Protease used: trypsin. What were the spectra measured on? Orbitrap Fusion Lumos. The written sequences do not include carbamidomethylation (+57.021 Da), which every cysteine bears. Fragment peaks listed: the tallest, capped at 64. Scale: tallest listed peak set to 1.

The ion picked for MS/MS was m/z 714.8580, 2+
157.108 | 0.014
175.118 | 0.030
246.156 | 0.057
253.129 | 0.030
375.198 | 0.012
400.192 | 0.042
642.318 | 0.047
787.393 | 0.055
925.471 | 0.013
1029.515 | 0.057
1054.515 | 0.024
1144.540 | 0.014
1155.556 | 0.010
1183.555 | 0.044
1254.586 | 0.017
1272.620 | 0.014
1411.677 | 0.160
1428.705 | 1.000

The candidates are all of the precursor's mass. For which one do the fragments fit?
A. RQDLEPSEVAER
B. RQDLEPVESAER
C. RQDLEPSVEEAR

Answer: C
b and y ions matched in the spectrum: 10 for A, 10 for B and 12 for C.

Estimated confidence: 99%
Ions assigned: 175.118 y1 | 246.156 y2 | 375.198 y3 | 787.393 y7 | 1029.515 y9 | 1144.540 y10 | 400.192 b3 | 642.318 b5 | 925.471 b8 | 1054.515 b9 | 1183.555 b10 | 1254.586 b11 | 157.108 y1-H2O | 1155.556 a10 | 1428.705 p